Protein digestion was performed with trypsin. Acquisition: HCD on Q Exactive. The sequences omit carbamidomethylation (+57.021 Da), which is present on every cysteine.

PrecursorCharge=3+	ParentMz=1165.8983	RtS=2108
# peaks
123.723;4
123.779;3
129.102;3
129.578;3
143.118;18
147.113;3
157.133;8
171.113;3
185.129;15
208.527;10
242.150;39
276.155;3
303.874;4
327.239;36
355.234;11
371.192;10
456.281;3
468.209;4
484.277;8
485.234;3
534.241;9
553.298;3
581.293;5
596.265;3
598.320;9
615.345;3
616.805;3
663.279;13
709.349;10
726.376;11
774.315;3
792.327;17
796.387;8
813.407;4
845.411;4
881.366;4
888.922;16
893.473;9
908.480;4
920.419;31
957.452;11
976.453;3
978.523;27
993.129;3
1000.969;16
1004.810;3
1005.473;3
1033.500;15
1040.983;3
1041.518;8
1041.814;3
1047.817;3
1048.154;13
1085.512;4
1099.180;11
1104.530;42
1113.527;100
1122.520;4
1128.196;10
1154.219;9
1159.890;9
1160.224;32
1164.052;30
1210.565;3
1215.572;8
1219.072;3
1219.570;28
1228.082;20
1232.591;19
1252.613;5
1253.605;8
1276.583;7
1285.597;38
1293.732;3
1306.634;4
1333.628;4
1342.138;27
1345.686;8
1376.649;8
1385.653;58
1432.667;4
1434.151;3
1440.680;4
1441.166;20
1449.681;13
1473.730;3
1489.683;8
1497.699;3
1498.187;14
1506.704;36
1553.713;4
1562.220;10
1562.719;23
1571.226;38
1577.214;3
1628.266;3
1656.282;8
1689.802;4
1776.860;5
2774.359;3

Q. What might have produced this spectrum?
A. LAGIENQSLDQTPQSHSSEQIQAIKEEEEEK (confidence 99%)

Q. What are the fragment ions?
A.
129.102	y1-H2O+
129.578	y2-H2O++
143.118	int. GI-CO
147.113	y1+
157.133	a2+
171.113	int. GI
185.129	b2+
242.150	b3+
276.155	y2+
327.239	a4+
355.234	b4+
371.192	int. EQI
456.281	a5+
484.277	b5+
485.234	int. IENQ
534.241	y4+
581.293	b6-NH3+
598.320	b6+
616.805	y10++
663.279	y5+
709.349	b7-NH3+
726.376	b7+
774.315	y6-H2O+
792.327	y6+
796.387	b8-NH3+
813.407	b8+
845.411	y14++
888.922	y15++
908.480	b9-H2O+
920.419	y7+
957.452	y16++
1000.969	y17++
1033.500	y8+
1041.518	b10+
1085.512	y28+++
1104.530	y9+
1113.527	y19++
1128.196	y30+++
1159.890	p-H2O+++
1160.224	p-NH3+++
1164.052	y20++
1215.572	y10-NH3+
1219.072	y21-H2O++
1219.570	y21-NH3++
1228.082	y21++
1232.591	y10+
1252.613	b12-H2O+
1253.605	b12-NH3+
1276.583	y22-H2O++
1285.597	y22++
1333.628	y23-NH3++
1342.138	y23++
1345.686	y11+
1376.649	y24-H2O++
1385.653	y24++
1440.680	y25-H2O++
1441.166	y25-NH3++
1449.681	y25++
1473.730	y12+
1497.699	y26-H2O++
1498.187	y26-NH3++
1506.704	y26++
1562.220	y27-H2O++
1562.719	y27-NH3++
1571.226	y27++
1656.282	y29++
1689.802	y14+
1776.860	y15+